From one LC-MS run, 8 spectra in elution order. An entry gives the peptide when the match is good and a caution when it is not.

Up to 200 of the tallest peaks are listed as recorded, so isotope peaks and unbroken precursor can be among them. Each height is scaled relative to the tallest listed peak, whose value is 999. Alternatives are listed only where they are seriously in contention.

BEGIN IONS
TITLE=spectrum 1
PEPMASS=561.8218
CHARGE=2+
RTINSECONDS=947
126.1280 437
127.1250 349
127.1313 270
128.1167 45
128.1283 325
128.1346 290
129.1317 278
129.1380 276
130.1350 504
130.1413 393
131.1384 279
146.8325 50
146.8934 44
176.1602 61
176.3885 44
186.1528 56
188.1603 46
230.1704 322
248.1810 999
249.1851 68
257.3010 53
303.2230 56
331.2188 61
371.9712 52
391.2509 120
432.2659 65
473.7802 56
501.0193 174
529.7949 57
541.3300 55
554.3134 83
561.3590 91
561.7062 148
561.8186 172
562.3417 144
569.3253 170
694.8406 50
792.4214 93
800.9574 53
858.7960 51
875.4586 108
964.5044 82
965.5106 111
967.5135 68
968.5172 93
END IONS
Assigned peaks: tag reporter at 126.13 | tag reporter at 127.13 | tag reporter at 127.13 | tag reporter at 128.13 | tag reporter at 128.13 | tag reporter at 129.13 | tag reporter at 129.14 | tag reporter at 130.14 | tag reporter at 130.14 | tag reporter at 131.14 | intact tag at 230.17 | a_1 at 303.22 | b_1 at 331.22 | b_2 at 432.27 | parent++ at 561.82 | b_5 at 792.42
Peptide matches:
1) (+229.16)-TTM(+15.99)GRRR [0.25]

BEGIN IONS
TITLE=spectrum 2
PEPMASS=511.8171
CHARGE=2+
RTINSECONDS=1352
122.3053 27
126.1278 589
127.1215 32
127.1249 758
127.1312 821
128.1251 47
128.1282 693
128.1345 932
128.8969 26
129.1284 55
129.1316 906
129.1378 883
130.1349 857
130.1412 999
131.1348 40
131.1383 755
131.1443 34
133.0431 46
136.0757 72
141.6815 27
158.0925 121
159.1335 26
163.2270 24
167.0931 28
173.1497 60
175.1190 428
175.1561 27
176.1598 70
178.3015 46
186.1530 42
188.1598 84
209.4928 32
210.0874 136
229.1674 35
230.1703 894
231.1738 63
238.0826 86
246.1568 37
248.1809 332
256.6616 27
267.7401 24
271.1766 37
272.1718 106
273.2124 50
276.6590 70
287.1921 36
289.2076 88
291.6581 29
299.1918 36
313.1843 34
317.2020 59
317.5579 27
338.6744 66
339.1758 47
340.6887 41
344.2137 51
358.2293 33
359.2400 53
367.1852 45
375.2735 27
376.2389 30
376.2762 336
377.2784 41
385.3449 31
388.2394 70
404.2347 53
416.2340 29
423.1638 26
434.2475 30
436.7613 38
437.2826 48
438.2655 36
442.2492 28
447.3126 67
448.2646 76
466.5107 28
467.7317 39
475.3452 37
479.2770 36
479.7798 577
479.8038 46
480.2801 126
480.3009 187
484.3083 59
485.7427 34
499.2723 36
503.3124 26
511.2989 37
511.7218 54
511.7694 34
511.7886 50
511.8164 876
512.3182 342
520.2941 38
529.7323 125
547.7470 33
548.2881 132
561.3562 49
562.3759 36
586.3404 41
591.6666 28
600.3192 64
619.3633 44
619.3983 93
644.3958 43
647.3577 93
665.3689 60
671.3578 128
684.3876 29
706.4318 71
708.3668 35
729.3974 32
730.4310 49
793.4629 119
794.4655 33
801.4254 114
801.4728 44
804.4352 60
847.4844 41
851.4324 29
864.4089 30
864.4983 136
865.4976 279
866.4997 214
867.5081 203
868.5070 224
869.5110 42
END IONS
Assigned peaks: -
Peptide matches: unassigned

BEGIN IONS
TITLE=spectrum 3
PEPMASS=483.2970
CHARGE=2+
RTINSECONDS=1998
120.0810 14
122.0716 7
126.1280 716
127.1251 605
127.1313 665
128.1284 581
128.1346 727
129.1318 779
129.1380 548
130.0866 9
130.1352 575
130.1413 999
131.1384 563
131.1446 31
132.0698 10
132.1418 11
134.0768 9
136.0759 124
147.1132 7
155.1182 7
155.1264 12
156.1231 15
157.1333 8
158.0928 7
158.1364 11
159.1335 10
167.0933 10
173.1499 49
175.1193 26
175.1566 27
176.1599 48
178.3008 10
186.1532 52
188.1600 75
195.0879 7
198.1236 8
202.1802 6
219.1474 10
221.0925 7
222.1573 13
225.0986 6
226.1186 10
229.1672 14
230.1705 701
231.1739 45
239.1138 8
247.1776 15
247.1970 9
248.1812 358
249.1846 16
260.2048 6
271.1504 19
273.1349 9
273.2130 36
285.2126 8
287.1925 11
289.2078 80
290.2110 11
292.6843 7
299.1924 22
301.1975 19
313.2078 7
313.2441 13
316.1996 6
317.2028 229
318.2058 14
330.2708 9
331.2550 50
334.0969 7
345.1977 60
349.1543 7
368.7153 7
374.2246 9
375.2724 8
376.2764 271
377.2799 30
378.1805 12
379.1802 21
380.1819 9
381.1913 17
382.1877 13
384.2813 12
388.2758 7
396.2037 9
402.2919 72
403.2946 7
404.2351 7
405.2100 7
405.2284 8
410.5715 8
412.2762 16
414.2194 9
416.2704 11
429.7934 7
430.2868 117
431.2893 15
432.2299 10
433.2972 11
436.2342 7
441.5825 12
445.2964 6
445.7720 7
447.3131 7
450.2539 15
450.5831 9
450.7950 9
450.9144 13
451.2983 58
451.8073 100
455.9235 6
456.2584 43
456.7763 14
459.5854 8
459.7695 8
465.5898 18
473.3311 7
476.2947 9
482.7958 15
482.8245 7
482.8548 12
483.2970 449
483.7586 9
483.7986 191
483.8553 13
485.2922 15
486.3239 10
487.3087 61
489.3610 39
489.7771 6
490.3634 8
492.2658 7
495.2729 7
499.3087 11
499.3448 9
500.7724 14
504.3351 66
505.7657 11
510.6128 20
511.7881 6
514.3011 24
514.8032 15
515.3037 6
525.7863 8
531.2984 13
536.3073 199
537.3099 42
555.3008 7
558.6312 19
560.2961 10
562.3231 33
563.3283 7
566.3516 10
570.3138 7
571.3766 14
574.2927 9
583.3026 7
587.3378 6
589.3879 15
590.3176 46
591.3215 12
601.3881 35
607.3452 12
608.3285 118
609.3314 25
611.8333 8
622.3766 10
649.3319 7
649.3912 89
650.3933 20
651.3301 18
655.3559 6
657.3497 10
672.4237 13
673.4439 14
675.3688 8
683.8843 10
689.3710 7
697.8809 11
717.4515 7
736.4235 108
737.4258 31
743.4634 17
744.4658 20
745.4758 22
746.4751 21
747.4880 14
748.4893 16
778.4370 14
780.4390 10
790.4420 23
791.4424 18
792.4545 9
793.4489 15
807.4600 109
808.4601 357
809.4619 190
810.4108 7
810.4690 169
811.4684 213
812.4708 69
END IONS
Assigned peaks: -
Peptide matches: unassigned

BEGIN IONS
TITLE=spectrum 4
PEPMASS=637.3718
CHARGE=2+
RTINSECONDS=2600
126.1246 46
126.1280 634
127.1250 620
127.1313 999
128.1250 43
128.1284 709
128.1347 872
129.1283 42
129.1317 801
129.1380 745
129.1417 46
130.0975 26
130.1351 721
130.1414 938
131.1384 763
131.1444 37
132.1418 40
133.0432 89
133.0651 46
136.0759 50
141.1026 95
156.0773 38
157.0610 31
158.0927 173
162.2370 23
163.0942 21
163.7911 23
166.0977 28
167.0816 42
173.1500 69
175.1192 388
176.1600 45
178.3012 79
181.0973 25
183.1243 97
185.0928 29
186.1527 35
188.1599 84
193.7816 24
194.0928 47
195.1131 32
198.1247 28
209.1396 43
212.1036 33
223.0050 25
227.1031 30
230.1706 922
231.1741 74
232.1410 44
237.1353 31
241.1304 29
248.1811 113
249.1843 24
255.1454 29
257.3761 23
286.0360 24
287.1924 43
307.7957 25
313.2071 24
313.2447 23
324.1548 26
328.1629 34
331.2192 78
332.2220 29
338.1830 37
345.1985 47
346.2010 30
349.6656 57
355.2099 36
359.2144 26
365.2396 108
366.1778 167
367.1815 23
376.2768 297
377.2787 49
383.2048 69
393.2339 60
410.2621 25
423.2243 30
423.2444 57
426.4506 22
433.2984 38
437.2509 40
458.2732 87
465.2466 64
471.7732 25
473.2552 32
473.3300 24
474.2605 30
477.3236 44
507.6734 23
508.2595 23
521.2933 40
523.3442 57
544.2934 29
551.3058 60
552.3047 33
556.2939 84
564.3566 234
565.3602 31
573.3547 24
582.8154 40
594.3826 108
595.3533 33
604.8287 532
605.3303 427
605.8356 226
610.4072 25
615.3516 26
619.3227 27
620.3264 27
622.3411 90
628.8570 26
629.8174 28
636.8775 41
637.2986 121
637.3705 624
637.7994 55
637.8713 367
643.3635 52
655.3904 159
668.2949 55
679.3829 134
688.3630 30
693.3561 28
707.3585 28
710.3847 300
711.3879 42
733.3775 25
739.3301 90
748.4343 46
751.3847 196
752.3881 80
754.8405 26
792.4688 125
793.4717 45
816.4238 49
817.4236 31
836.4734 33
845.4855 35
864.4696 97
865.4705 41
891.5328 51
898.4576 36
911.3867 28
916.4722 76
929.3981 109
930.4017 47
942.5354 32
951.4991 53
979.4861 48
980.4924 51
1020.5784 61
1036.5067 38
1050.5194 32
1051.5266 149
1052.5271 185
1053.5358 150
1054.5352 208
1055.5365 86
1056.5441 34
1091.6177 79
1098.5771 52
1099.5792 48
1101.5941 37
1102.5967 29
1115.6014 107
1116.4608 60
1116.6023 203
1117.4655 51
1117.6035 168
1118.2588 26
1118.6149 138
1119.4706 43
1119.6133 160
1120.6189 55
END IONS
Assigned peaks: -
Peptide matches: unknown

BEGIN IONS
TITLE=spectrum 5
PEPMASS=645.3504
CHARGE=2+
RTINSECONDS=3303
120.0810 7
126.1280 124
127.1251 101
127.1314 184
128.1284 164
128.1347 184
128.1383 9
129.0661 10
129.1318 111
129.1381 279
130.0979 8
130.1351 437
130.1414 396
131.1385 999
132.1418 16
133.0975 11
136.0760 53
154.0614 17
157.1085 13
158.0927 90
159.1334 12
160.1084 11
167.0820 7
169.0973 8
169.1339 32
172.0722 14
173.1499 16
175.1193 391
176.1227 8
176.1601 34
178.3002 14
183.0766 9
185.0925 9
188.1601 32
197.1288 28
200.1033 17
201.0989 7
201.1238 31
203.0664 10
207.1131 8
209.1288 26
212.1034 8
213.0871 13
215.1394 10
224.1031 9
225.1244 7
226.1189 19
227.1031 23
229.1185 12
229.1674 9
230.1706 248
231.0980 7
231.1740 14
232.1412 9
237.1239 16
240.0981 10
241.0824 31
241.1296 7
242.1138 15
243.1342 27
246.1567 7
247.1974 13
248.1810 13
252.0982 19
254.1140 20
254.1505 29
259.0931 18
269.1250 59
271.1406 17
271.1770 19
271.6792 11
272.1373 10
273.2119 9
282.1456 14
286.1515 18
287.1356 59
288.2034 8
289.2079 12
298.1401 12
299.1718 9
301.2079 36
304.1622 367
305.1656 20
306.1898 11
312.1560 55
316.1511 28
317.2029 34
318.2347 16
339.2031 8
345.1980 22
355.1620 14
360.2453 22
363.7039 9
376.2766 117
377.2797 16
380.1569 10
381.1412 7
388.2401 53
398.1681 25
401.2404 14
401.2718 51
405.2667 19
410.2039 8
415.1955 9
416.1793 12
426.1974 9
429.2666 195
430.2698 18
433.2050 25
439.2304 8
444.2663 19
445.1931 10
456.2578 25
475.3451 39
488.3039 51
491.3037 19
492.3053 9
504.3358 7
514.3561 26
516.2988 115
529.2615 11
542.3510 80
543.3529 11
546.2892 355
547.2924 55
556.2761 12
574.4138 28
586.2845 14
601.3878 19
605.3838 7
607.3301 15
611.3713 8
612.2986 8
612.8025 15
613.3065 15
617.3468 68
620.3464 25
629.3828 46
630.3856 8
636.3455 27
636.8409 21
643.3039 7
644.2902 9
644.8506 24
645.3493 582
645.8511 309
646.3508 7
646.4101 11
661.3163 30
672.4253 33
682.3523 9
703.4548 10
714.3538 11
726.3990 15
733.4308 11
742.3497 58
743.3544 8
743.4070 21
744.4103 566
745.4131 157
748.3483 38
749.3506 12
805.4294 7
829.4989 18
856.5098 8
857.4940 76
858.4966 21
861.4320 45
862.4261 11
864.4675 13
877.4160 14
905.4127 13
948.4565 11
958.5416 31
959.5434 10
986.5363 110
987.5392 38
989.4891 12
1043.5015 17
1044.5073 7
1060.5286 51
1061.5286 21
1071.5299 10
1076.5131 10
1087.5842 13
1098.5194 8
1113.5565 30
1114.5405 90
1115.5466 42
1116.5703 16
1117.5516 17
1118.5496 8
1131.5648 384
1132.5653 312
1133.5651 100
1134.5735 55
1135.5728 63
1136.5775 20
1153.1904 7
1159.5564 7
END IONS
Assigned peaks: tag reporter at 126.13 | tag reporter at 127.13 | tag reporter at 127.13 | tag reporter at 128.13 | tag reporter at 128.13 | tag reporter at 128.14 | tag reporter at 129.13 | tag reporter at 129.14 | tag reporter at 130.14 | tag reporter at 130.14 | tag reporter at 131.14 | tag reporter isotope at 132.14 | y_1-H2O at 157.11 | y_1-NH3 at 158.09 | y_1 at 175.12 | y_1 isotope at 176.12 | intact tag at 230.17 | intact tag isotope at 231.17 | a_1 at 273.21 | y_2-H2O at 286.15 | y_2-NH3 at 287.14 | b_1 at 301.21 | y_2 at 304.16 | y_2 isotope at 305.17 | a_3 at 401.27 | b_3 at 429.27 | b_3 isotope at 430.27 | parent-H2O++ at 636.35 | parent++ at 645.35 | parent++ isotope at 645.85 | parent++ 2nd isotope at 646.35 | b_6 at 743.41 | y_7 at 861.43 | a_8 at 958.54 | a_8 isotope at 959.54 | b_8 at 986.54 | b_8 isotope at 987.54 | y_9 at 989.49
Peptide matches:
1) (+229.16)-AGAWAGSRER [0.35]

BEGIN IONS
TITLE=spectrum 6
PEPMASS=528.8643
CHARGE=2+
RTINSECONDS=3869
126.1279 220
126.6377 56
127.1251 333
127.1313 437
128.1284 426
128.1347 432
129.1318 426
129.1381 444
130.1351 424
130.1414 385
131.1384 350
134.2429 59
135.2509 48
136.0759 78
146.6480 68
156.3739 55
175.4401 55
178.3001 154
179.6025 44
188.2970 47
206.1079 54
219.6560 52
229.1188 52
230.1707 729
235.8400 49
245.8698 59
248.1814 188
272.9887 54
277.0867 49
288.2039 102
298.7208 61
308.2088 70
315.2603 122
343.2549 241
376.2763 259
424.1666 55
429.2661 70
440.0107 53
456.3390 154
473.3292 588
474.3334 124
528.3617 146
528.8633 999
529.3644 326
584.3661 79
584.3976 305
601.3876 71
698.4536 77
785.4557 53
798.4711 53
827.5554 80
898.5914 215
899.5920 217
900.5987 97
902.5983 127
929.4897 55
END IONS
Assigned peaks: -
Peptide matches: no reliable match

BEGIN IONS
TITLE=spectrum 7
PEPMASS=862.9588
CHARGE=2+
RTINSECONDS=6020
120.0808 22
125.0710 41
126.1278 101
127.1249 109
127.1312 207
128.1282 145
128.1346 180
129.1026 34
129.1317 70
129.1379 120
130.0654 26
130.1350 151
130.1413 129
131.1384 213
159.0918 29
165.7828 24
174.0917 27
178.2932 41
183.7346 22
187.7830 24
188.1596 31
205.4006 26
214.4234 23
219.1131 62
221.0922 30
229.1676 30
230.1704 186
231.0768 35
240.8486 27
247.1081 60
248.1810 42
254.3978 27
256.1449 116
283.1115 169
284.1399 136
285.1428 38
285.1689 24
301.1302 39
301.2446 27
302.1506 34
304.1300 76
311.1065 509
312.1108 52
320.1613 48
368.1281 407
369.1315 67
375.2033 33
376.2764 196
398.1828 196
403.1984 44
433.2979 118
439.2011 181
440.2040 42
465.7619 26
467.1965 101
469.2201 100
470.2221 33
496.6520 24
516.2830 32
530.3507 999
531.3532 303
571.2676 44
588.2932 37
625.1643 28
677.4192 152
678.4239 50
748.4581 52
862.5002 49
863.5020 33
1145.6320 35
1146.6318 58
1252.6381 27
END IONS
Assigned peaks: -
Peptide matches: unassigned

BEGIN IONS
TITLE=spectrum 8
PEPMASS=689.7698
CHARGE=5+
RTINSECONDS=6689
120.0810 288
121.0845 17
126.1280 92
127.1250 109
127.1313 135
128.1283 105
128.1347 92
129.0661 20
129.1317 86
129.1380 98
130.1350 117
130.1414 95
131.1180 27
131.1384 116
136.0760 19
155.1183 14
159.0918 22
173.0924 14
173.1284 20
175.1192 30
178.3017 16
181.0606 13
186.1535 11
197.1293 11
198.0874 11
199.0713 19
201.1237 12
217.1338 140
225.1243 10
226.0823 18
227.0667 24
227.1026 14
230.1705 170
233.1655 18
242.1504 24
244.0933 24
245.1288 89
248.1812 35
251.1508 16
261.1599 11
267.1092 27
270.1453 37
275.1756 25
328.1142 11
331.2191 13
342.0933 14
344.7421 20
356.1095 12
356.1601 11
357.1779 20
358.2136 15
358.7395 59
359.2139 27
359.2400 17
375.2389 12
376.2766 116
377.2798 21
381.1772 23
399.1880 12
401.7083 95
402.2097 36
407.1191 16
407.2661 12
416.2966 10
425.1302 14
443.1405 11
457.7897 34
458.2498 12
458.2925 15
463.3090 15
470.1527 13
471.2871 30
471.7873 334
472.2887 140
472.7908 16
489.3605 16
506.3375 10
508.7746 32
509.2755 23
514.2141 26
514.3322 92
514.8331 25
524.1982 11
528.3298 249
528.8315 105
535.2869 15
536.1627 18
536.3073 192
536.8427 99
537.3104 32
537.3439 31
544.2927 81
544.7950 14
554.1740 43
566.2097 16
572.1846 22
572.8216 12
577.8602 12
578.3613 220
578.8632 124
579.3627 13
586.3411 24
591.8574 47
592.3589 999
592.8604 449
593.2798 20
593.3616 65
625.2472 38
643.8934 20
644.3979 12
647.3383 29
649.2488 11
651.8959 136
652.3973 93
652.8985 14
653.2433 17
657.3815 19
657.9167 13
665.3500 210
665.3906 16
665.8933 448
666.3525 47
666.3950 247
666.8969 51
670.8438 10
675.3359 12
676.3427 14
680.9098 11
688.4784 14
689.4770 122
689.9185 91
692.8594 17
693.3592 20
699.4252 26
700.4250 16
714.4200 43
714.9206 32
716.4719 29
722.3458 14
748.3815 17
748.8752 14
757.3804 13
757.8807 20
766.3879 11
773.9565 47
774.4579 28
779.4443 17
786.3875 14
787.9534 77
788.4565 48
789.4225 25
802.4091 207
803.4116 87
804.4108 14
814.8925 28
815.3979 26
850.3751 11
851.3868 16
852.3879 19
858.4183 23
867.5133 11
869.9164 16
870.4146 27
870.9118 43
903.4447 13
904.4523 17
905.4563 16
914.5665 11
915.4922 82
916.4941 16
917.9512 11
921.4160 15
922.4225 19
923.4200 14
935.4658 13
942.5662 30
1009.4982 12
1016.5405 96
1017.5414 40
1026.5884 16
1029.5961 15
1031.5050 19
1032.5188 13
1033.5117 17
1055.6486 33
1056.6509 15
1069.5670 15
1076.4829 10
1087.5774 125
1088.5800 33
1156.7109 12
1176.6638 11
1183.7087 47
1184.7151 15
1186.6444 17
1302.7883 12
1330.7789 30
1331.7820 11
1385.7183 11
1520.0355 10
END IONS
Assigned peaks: -
Peptide matches: no peptide assigned
Some peaks fit a peptide that may have been co-isolated: (+229.16)-M(+15.99)TDQEAIQDLWQWR, 3+, precursor 689.01. Ions: y_1 at 175.12 | b_3 at 593.28 | y_4 at 675.34 | y_6 at 903.44 | b_6 at 921.42 | y_7 at 1031.51

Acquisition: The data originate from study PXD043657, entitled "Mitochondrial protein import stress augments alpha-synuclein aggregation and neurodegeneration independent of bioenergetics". The specimen is from Mus musculus. Sample conditions: material: spinal cord, Triton X-100 insoluble fraction; extract: 0.5% Triton X-100 insoluble fraction. The digesting enzyme was trypsin. The data come from Orbitrap Fusion Lumos.